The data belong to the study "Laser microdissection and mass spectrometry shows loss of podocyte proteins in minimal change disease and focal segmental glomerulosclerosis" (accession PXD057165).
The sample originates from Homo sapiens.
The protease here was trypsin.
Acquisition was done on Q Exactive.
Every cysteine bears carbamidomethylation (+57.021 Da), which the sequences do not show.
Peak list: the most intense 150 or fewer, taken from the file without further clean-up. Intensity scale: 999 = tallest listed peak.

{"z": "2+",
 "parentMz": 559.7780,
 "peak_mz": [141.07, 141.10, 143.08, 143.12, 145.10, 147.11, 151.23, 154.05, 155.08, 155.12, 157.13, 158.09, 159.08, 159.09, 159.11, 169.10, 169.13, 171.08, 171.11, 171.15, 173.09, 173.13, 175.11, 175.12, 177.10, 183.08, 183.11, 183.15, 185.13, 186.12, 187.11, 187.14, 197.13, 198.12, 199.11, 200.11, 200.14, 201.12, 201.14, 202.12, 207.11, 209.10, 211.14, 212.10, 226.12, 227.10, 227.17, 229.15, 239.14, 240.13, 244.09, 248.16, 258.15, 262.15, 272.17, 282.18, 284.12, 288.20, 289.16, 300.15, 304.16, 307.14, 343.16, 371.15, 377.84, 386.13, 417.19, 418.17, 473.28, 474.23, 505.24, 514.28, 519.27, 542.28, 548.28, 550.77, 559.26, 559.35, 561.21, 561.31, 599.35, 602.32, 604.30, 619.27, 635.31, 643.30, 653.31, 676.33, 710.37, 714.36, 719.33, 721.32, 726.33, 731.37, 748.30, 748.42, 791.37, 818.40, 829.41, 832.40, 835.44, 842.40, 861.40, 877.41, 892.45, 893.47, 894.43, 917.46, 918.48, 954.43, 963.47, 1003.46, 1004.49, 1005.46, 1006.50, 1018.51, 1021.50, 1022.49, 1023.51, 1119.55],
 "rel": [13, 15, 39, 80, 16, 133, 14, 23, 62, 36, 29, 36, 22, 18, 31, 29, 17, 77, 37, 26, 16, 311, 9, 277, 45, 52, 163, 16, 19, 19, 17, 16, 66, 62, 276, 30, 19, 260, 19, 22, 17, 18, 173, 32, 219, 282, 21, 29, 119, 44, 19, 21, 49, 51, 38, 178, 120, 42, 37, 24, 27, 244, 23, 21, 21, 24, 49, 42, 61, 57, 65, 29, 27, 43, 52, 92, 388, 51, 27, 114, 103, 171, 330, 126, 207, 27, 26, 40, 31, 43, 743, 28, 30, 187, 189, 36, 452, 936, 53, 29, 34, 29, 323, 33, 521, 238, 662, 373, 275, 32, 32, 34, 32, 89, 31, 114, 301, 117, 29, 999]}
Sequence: PEGSLSLQCK
ID confidence: 0.99
Close rivals: none in contention
Modified residues: only the fixed ones; Precursor error: -2.1 ppm; Matched intensity: 27%; Backbone bonds with an ion: 8 of 9; From protein: Laminin subunit gamma-1 (LAMC1, P11047); Taxon: Homo sapiens; Cleavage: one end was not made by the enzyme
Fragment assignments: y1 = 147.11 | a2 = 199.11 | a2 iso1 = 200.11 | b2 = 227.10 | internal-GSL-H2O = 240.13 | internal-GSL = 258.15 | b3 = 284.12 | y2 = 307.14 | b4 = 371.15 | y3-H2O = 417.19 | y3-NH3 = 418.17 | y4 = 548.28 | p-H2O²⁺ = 550.77 | y5 = 635.31 | y6-NH3 = 731.37 | y7-NH3 = 818.40 | y7 = 835.44 | y8 = 892.45 | b9-H2O = 954.43 | y9 = 1021.50